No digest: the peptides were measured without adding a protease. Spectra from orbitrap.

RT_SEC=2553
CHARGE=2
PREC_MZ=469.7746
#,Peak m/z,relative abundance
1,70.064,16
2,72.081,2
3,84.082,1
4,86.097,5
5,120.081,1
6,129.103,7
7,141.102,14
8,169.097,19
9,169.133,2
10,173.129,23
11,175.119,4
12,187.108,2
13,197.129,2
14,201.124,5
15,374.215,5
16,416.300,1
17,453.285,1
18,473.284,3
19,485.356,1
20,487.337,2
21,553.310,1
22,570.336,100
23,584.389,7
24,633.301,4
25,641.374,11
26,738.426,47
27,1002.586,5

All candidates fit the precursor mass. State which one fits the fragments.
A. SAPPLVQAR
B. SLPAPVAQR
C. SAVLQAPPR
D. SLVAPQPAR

The answer is SLPAPVAQR, option B.

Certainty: secure, 99%
Peak labels:
imm. P	70.064
imm. V	72.081
imm. L/I	86.097
int(PA-CO)	141.102
int(PA)	169.097
int(PV-CO)	169.133
a2	173.129
y1	175.119
int(PV)	197.129
b2	201.124
y3	374.215
y4	473.284
y5-NH3	553.310
y5	570.336
y6	641.374
y7	738.426